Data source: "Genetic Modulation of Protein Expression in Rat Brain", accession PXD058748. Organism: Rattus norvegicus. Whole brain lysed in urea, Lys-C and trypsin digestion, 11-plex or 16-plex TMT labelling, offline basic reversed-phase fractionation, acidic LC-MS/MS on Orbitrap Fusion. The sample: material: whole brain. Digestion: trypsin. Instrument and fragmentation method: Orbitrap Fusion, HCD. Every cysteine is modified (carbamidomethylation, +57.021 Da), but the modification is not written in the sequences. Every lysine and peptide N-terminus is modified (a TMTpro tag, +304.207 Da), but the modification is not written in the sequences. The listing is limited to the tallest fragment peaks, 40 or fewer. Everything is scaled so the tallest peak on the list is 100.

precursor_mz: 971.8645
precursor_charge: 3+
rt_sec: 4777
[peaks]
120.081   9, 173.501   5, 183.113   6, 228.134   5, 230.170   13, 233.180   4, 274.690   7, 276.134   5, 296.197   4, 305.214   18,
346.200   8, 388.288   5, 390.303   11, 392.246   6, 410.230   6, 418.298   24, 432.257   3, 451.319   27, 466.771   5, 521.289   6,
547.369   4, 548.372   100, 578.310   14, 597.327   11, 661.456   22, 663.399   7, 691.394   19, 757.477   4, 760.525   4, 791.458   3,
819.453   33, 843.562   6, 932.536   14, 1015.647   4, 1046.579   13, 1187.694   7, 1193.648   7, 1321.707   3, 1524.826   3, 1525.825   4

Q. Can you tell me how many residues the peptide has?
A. A total of 21 residues.

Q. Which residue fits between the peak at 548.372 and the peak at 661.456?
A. The spacing comes out at 113.084. That corresponds to leucine or isoleucine (L/I), residue mass 113.084.

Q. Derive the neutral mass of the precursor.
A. Result 2912.572 Da; calc: (m/z − 1.00728) × 3.

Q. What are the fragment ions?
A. F immonium at 120.081, int. LN at 228.134, y2²⁺ at 274.690, int. FQ at 276.134, cleaved tag at 305.214, b1 at 392.246, y1 at 451.319, b2 at 521.289, y2 at 548.372, b3 at 578.310, y3 at 661.456, a4 at 663.399, b4 at 691.394, y4 at 760.525, a5 at 791.458, b5 at 819.453, y5-H2O at 843.562, b6 at 932.536, y7-CH4SO at 1015.647, b7 at 1046.579, y9-CH4SO at 1187.694, b8 at 1193.648, b9 at 1321.707

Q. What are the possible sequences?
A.
1) SEGLQLNFQQNVGDAM[+15.9949]TVLPK - 90%

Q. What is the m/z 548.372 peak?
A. The ion at m/z 548.372 is y2, corresponding to the last 2 residues (PK), charge 1+.

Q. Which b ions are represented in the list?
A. b1, b2, b3, b4, b5, b6, b7, b8 and b9.